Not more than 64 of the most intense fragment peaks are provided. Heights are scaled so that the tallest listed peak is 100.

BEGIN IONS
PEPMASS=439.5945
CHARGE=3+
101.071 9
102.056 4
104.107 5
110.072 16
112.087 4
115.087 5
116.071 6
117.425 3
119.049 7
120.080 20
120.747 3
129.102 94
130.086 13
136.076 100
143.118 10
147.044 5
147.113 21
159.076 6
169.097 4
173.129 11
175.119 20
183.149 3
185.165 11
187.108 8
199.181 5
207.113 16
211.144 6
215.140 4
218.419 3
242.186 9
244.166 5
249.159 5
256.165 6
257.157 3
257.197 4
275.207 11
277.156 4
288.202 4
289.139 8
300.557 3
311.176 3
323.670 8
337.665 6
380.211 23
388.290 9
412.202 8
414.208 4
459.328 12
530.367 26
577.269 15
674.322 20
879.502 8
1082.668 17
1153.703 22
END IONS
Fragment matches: 147.113: y1; 275.207: y2; 388.290: y3; 459.328: y4; 530.367: y5; 1082.668: y10; 1153.703: y11; 577.269: b5; 289.139: b5^2; 674.322: b6; 337.665: b6^2; 129.102: y1-18; 130.086: y1-17; 257.197: y2-18; 207.113: a2; 183.149: int. PI-28; 211.144: int. PI; 242.186: int. LK; 256.165: int. IAA; 414.208: int. AARD; 112.087: imm(R-17); 136.076: imm(Y)
Best hit: YAARDPIAALKK
P(correct): 0.99
Not ruled out: nothing close
Formula: C60H101N17O16
Error: +0.3 ppm
Backbone bonds with an ion: 9 of 11

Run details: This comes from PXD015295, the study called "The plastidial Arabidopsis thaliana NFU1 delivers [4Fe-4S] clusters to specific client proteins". The sample material stems from Arabidopsis thaliana. The sample: material: seedlings; time: 14 days; extract: anti-GFP co-immunoprecipitate. The proteins were cleaved with trypsin. The instrument used was Q Exactive. Multiply charged fragments may be listed at their singly charged m/z, since the data were charge-deconvoluted.